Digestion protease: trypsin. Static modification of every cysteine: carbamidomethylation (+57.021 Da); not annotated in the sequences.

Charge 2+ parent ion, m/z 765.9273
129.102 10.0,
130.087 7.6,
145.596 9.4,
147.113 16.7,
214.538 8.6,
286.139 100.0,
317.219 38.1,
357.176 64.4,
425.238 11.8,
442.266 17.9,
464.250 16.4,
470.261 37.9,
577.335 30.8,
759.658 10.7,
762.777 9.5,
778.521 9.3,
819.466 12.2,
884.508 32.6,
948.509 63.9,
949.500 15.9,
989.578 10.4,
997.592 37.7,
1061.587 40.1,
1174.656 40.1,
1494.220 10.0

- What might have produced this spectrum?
  1) GDLALLEEIIM[Oxidation]GLK (prob. 0.99)

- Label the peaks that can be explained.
  147.11 -> y1; 317.22 -> y3; 464.25 -> y4; 577.34 -> y5; 819.47 -> y7; 948.51 -> y8; 1061.59 -> y9; 1174.66 -> y10; 286.14 -> b3; 357.18 -> b4; 470.26 -> b5; 129.10 -> y1-H2O; 130.09 -> y1-NH3; 884.51 -> y8-CH4SO; 997.59 -> y9-CH4SO; 442.27 -> a5

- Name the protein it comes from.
  ATP F0F1 synthase subunit delta (B0X56_00680, A0ABD6QZ29, Helicobacter pylori), residues 21 to 34.

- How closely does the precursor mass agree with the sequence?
  Theoretical m/z = 765.9260, thus error = +1.7 ppm.